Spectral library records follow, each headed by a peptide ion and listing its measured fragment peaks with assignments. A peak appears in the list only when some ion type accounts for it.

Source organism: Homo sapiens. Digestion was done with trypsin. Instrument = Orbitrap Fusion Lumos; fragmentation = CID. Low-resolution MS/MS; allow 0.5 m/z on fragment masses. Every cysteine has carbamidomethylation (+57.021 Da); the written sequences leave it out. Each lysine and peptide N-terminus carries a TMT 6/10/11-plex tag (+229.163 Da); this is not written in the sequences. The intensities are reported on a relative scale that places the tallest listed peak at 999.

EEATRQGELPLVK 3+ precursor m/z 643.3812
343.30 / 267 "y4^2+"
376.30 / 779 "y1"
457.41 / 160 "y10^3+ or y2-18"
475.34 / 999 "y2"
501.28 / 144 "b7^2+"
570.39 / 208 "y3-18"
622.38 / 147 "b9^2+"
670.95 / 165 "b10^2+"
685.49 / 389 "y4"
727.50 / 370 "b11^2+"
767.89 / 88 "b12-18^2+"
785.67 / 158 "y12^2+"
1243.68 / 217 "b9"
ID confidence: secure

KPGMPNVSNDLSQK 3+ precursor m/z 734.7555
371.33 / 53 "b3^2+"
376.34 / 177 "y1"
436.85 / 185 "b4^2+"
501.83 / 123 "y7-18^2+"
504.40 / 148 "y2"
542.51 / 420 "b6^2+"
587.48 / 348 "b1"
591.65 / 999 "b7^2+ or y3"
635.50 / 281 "b8^2+"
665.95 / 162 "y10^2+"
692.56 / 196 "b9^2+"
704.53 / 367 "y4"
705.44 / 62 "y4 isotope"
722.55 / 58 "y11-18^2+"
728.91 / 98 "parent-18^3+"
741.54 / 68 "b3"
750.00 / 869 "b10^2+"
806.65 / 411 "b11^2+"
808.56 / 178 "y13^2+"
819.55 / 157 "y5"
850.07 / 182 "b12^2+"
872.61 / 274 "b4"
905.29 / 88 "b13-18^2+"
914.06 / 159 "b13^2+"
933.59 / 178 "y6"
1002.61 / 47 "y7-18"
1003.63 / 62 "y7-17"
1020.62 / 358 "y7"
1021.55 / 58 "y7 isotope"
1119.60 / 58 "y8"
1182.76 / 47 "b7"
1313.83 / 53 "y10-17"
1330.81 / 104 "y10"
1615.92 / 63 "y13"
ID confidence: secure

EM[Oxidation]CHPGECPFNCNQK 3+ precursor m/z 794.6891
359.19 / 146 "b1"
376.33 / 277 "y1"
504.34 / 271 "y2"
543.96 / 554 "b7^2+"
569.13 / 694 "y7^2+"
618.41 / 395 "y3"
619.35 / 142 "y3 isotope"
624.05 / 999 "b8^2+"
666.26 / 131 "b3"
775.35 / 323 "a4"
778.39 / 490 "y4"
803.36 / 913 "b4"
804.30 / 497 "b4 isotope"
892.48 / 582 "y5"
893.49 / 283 "y5 isotope"
1039.58 / 145 "y6"
1040.60 / 117 "y6 isotope"
1086.40 / 131 "b7"
1136.59 / 993 "y7"
1246.47 / 114 "b8"
1296.62 / 198 "y8"
ID confidence: secure

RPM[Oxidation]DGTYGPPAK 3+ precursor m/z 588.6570
321.45 / 69 "y4^2+"
373.46 / 60 "b4^2+"
544.40 / 70 "y3"
567.71 / 999 "y9^2+"
698.42 / 20 "y5"
1019.58 / 20 "y8"
1123.56 / 11 "b8"
ID confidence: secure

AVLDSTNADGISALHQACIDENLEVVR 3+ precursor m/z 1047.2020
400.33 / 198 "b2"
501.51 / 171 "b8^2+"
513.37 / 175 "b3"
628.43 / 717 "b4"
629.42 / 182 "b4 isotope"
715.39 / 129 "b5"
729.46 / 153 "y6"
792.10 / 612 "y13^2+"
848.21 / 594 "b15^2+"
858.56 / 531 "y7"
859.51 / 235 "y7 isotope"
912.34 / 865 "b16^2+"
927.84 / 302 "y16^2+"
930.68 / 124 "b7"
973.52 / 286 "y8"
974.53 / 124 "y8 isotope"
1001.61 / 177 "b8"
1002.50 / 122 "b8 isotope"
1003.72 / 166 "y18-18^2+"
1012.54 / 387 "y18^2+"
1027.91 / 194 "b18^2+"
1084.40 / 141 "b19^2+"
1086.59 / 190 "y9"
1116.59 / 765 "b9"
1117.61 / 504 "b9 isotope"
1141.52 / 203 "b20^2+"
1173.60 / 320 "b10"
1174.60 / 209 "b10 isotope"
1246.65 / 606 "y10"
1247.74 / 500 "y10 isotope"
1257.00 / 654 "y23^2+"
1286.78 / 236 "b11"
1287.75 / 167 "b11 isotope"
1314.46 / 123 "y24^2+"
1317.72 / 999 "y11"
1318.72 / 739 "y11 isotope"
1370.99 / 160 "y25^2+"
1384.67 / 386 "b24^2+"
1420.62 / 236 "y26^2+"
1426.80 / 133 "b13-18"
1427.72 / 195 "y12-18 or b13-17"
1444.80 / 169 "b13"
1445.77 / 758 "y12"
1446.72 / 476 "y12 isotope"
1557.89 / 431 "b14"
1558.85 / 503 "b14 isotope"
1582.80 / 511 "y13"
1583.77 / 536 "y13 isotope"
ID confidence: secure